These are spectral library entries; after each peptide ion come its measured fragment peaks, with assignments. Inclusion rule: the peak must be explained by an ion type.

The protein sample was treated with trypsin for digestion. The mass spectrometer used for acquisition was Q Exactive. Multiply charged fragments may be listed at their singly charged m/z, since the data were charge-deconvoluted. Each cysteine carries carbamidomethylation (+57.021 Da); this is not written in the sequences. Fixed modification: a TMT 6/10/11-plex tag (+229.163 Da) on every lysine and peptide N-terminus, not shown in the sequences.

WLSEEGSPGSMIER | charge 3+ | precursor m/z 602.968
* 145.061=6 GS internal
* 155.082=16 PG internal
* 158.092=9 y(1)-NH3
* 175.119=57 y(1)
* 199.071=7 SE-H2O internal
* 217.082=6 SE internal
* 224.103=10 GSP-H2O internal
* 230.170=100 intact tag
* 242.113=23 GSP internal
* 243.134=6 IE internal
* 287.135=7 y(2)-NH3
* 304.161=7 y(2)
* 373.154=14 PGSM internal
* 388.254=18 a(1)
* 416.248=70 b(1)
* 501.339=19 a(2)
* 529.334=54 b(2)
* 548.286=13 y(4)
* 588.372=6 a(3)
* 598.355=30 b(3)-H2O
* 616.365=44 b(3)
* 635.318=30 y(5)
* 674.328=9 y(6)-H2O
* 692.339=91 y(6)
* 727.398=13 b(4)-H2O
* 789.392=98 y(7)
* 846.456=8 a(5)
* 874.450=25 b(5)
* 931.472=26 b(6)
* 933.446=9 y(9)
Assignment confidence: 99%